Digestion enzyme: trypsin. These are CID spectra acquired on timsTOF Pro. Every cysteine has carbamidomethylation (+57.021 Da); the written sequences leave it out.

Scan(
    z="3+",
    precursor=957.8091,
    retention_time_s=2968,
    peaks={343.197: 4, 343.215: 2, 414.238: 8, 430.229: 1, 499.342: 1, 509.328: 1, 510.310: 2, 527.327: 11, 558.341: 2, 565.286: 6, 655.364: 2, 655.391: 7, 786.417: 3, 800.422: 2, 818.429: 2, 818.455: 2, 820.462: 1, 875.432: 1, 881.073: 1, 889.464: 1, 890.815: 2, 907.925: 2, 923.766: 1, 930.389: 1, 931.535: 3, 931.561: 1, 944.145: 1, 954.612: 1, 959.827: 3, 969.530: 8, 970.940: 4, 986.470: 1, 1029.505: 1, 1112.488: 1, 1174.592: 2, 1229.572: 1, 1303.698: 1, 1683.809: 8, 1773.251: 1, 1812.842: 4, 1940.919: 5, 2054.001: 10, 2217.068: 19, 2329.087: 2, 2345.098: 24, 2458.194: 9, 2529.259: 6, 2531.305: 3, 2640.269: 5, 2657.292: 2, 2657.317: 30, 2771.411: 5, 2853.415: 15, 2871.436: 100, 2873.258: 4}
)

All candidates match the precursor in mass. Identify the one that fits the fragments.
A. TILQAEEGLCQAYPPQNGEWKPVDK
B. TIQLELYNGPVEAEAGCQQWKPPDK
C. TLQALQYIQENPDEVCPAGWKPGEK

Candidate C: TLQALQYIQENPDEVCPAGWKPGEK. Matches among the b and y ions: 3 for A, 2 for B and 18 for C.

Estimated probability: 99%
Peak identities: b3 343.197, b4 414.238, y4 430.229, b5 527.327, y5 558.341, y10(2+) 565.286, b6 655.391, b7-18 800.422, b7 818.429, b8 931.535, y9 969.530, y17(2+) 970.940, y21(2+) 1229.572, y15 1683.809, y16 1812.842, y17 1940.919, y18 2054.001, y19 2217.068, y20 2345.098, y21 2458.194, y22 2529.259, y23-17 2640.269, y23 2657.292, prec 2871.436